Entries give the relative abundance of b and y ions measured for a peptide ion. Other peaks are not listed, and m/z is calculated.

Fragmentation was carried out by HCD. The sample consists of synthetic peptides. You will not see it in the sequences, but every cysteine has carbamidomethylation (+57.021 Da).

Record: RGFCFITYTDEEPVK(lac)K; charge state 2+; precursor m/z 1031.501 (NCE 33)
1045.49	659 = b8
543.35	550 = y4
347.23	749 = y2
147.11	999 = y1

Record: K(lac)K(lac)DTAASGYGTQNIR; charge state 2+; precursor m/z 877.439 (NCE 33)
1553.76	132 = y14
1353.64	999 = y13
1238.61	475 = y12
1137.56	496 = y11
1066.53	823 = y10
995.49	781 = y9
908.46	424 = y8
851.44	139 = y7
846.42	19 = b7
759.39	36 = b6
688.37	284 = y6
631.35	42 = y5
617.31	82 = b4
530.30	80 = y4
516.27	351 = b3
498.25	20 = y9(2+)
402.25	196 = y3
401.24	467 = b2
288.20	70 = y2
175.12	171 = y1

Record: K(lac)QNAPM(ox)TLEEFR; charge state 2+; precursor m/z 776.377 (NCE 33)
1351.63	46 = y11
1223.57	526 = y10
1109.53	234 = y9
1038.49	999 = y8
941.44	83 = y7
794.40	167 = y6
693.36	189 = y5
580.27	198 = y4
555.27	64 = y9(2+)
519.75	174 = y8(2+)
514.26	469 = b4
451.23	180 = y3
443.22	690 = b3
329.18	782 = b2
322.19	332 = y2
175.12	434 = y1

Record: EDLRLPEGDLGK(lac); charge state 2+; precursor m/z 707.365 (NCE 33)
1056.57	43 = y9
1025.49	53 = b9
910.46	130 = b8
900.47	68 = y8
853.44	210 = b7
787.38	155 = y7
690.33	30 = y6
642.84	63 = y11(2+)
627.35	78 = b5
585.33	999 = y10(2+)
561.29	79 = y5
528.79	24 = y9(2+)
514.26	138 = b4
245.08	47 = b2

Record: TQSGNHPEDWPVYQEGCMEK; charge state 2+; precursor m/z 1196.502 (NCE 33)
1768.76	243 = b15
1767.74	173 = y14
1511.66	153 = b13
1426.61	238 = y11
1348.59	323 = b12
1240.53	536 = y10
1152.47	417 = b10
1044.41	445 = y8
966.39	474 = b9
881.35	132 = y7
753.29	371 = y6
625.27	999 = b6
625.27	999 = b11(2+)
624.25	534 = y5
567.23	232 = y4
407.20	336 = y3
276.16	216 = y2
230.11	195 = b2
147.11	167 = y1

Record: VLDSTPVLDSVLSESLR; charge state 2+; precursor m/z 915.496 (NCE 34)
1617.83	49 = y15
1502.81	62 = y14
1415.77	50 = y13
1314.73	999 = y12
1217.67	86 = y11
1118.61	243 = y10
1005.52	199 = y9
890.49	245 = y8
803.46	48 = y7
712.39	13 = b7
704.39	99 = y6
657.87	48 = y12(2+)
591.31	94 = y5
516.27	19 = b5
504.28	23 = y4
415.22	33 = b4
375.24	58 = y3
328.19	149 = b3
288.20	17 = y2
213.16	163 = b2
175.12	103 = y1

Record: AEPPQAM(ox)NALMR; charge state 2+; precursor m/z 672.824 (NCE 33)
1144.56	54 = y10
1047.51	142 = y9
950.45	53 = y8
926.40	5 = b9
822.40	89 = y7
751.36	23 = y6
604.32	29 = y5
572.78	999 = y10(2+)
524.26	333 = y9(2+)
490.28	15 = y4
475.73	8 = y8(2+)
419.24	27 = y3
306.16	23 = y2
298.14	7 = b3
201.09	48 = b2
175.12	107 = y1

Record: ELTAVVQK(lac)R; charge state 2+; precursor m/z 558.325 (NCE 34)
986.60	18 = y8
873.52	625 = y7
772.47	452 = y6
701.43	652 = y5
602.36	999 = y4
514.29	16 = b5
503.29	391 = y3
437.26	6 = y7(2+)
415.22	42 = b4
386.74	7 = y6(2+)
375.24	84 = y2
344.18	53 = b3
301.68	22 = y4(2+)
243.13	156 = b2
175.12	202 = y1

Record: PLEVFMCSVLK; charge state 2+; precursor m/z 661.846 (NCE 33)
1225.63	330 = y10
1112.55	992 = y9
983.51	517 = y8
884.44	805 = y7
737.37	281 = y6
606.33	271 = y5
586.32	99 = b5
446.30	170 = y4
439.26	212 = b4
359.27	163 = y3
340.19	999 = b3
260.20	189 = y2
211.14	858 = b2
147.11	423 = y1

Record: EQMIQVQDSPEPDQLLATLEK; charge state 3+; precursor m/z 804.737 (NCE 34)
1555.79	47 = y14
1440.76	51 = y13
1353.73	291 = y12
1256.67	82 = y11
1127.63	999 = y10
1059.48	41 = b9
1030.58	200 = y9
972.45	36 = b8
915.55	191 = y8
857.42	35 = b7
787.49	202 = y7
729.36	159 = b6
720.88	25 = y13(2+)
677.37	62 = y12(2+)
674.41	352 = y6
630.29	150 = b5
564.32	302 = y10(2+)
561.32	375 = y5
502.23	157 = b4
490.29	263 = y4
389.24	200 = y3
389.15	314 = b3
276.16	190 = y2
258.11	656 = b2
147.11	148 = y1